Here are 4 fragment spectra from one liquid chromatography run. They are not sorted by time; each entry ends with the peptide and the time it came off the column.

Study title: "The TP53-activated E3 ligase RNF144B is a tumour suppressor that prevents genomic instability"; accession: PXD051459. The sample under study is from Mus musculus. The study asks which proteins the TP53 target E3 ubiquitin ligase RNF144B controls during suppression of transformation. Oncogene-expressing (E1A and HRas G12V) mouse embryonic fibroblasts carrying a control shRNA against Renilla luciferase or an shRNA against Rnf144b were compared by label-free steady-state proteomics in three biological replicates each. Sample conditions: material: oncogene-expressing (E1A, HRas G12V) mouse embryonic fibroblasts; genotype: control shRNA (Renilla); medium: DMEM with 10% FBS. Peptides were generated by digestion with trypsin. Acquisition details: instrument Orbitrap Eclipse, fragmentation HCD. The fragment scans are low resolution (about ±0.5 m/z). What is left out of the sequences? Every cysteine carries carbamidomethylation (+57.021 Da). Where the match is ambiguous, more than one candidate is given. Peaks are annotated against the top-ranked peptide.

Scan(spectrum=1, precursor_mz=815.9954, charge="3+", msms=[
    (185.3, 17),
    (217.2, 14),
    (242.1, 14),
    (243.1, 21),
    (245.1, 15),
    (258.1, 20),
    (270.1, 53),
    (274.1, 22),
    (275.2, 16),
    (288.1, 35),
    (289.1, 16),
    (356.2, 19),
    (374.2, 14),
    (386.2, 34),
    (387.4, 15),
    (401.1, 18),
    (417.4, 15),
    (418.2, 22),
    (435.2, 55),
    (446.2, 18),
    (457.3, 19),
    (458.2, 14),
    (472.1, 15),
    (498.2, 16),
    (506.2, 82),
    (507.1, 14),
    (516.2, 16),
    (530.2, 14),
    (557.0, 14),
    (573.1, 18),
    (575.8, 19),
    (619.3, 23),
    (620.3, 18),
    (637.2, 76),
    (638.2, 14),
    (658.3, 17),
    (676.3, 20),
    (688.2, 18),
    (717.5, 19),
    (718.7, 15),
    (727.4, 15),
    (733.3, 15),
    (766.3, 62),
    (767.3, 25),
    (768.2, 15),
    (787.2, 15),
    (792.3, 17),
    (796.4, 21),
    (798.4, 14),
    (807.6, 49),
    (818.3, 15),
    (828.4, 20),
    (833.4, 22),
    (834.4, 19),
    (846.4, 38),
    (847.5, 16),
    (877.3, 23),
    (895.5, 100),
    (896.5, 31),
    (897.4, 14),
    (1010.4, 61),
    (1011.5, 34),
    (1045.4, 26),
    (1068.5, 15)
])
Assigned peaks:
mz,ion
275.2,y2 +QK
435.2,y3 +C
506.2,y4 +A
637.2,y5 +M
766.3,y6 +E
895.5,y7 +E
1010.4,y8 +D
288.1,b3 +GTE
401.1,b4 +L
516.2,b5 +D
676.3,b6 +C
733.3,b7 +G
846.4,b8 +I
258.1,y2-NH3
270.1,b3-H2O
658.3,b6-H2O
619.3,y5-H2O or y11-H2O(2+)
507.1,y4 iso1
638.2,y5 iso1
767.3,y6 iso1
847.5,b8 iso1
896.5,y7 iso1
1011.5,y8 iso1
Top hit: GTELDCGIETDSGTDEEMACQK (0.99)
RT (min): 52.7

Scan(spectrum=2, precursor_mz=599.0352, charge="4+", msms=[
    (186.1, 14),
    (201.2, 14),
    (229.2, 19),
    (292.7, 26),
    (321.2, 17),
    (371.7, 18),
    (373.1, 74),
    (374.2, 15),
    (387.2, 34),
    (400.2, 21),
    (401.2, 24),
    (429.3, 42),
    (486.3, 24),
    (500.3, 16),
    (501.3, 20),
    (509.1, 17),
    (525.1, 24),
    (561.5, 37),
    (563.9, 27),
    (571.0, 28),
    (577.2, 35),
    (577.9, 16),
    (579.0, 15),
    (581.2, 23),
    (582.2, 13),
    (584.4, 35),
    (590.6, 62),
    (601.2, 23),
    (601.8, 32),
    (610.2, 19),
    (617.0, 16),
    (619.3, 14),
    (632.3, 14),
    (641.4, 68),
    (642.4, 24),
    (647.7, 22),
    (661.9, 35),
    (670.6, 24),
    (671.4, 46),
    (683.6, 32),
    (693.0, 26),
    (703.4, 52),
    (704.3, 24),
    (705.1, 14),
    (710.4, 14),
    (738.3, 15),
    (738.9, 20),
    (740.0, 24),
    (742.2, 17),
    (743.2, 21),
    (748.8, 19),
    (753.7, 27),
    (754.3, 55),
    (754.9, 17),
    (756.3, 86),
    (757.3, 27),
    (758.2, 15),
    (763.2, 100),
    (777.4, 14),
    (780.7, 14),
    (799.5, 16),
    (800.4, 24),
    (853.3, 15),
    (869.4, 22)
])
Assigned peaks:
mz,ion
373.1,y3 +PEK
584.4,y5 +PN
292.7,y5(2+)
641.4,y6 +G
321.2,y6(2+)
756.3,y7 +D
869.4,y8 +L
571.0,y11(2+) +SPS
186.1,b2 +GK
501.3,b5 +DEA
632.3,b6 +M
703.4,b7 +A
763.2,b15(2+)
661.9,b13-H2O(2+)
374.2,y3 iso1
642.4,y6 iso1
704.3,b7 iso1
757.3,y7 iso1
Top hit: GKDEAMAIGGHWSPSLDGPNPEK (0.99)
RT (min): 52.8

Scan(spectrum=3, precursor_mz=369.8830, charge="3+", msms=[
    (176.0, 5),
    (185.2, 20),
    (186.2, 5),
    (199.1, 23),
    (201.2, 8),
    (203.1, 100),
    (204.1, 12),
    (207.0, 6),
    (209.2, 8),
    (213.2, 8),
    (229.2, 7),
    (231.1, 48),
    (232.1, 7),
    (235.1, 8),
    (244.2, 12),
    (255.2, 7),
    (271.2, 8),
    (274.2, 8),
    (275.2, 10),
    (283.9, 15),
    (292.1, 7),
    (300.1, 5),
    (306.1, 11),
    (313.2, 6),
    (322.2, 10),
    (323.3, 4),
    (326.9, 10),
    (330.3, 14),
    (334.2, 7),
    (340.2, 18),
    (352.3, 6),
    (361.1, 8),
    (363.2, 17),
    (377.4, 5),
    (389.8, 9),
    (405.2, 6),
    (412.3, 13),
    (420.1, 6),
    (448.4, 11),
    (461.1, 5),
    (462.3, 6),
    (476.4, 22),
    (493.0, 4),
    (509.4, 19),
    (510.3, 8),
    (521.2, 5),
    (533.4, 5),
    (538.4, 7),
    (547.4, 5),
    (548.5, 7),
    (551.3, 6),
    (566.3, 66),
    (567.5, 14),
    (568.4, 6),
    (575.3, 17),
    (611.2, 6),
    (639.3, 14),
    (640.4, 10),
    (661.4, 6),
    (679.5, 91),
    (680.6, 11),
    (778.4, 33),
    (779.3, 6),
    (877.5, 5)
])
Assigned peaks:
mz,ion
275.2,y3 +AGK
412.3,y4 +H
509.4,y5 +P
255.2,y5(2+)
566.3,y6 +G
283.9,y6(2+)
679.5,y7 +L
778.4,y8 +V
389.8,y8(2+)
877.5,y9 +V
231.1,b2 +VM
330.3,b3 +V
213.2,b2-H2O
203.1,a2
510.3,y5 iso1
567.5,y6 iso1
680.6,y7 iso1
779.3,y8 iso1
Top hit: VMVVLGPHAGK (0.99)
RT (min): 30.5

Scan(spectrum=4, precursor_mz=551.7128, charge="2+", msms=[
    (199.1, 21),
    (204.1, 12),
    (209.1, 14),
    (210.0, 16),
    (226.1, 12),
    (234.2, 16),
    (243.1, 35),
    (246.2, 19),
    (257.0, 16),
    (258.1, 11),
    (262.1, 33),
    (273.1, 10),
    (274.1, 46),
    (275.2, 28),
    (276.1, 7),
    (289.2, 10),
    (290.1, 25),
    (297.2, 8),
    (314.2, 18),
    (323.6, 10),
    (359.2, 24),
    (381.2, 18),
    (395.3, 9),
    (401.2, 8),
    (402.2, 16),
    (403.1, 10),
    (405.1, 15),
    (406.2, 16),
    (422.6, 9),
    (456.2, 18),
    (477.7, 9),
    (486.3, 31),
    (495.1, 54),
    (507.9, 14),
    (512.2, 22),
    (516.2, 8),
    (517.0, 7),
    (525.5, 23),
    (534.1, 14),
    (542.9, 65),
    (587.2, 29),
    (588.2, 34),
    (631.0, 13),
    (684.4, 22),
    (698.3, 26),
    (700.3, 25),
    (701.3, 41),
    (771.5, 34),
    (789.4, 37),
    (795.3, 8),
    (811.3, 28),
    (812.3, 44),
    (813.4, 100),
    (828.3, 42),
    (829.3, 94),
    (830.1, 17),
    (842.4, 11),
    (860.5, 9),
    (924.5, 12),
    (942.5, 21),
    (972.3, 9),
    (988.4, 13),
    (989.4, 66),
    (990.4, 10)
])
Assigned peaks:
mz,ion
234.2,y2 +SK
381.2,y3 +F
512.2,y4 +M
698.3,y6 +GE
813.4,y7 +D
942.5,y8 +E
290.1,b2 +CE
405.1,b3 +D
795.3,y7-H2O
262.1,a2
542.9,precursor-H2O(2+)
Top hit: CEDGEMFSK (0.98)
RT (min): 27.2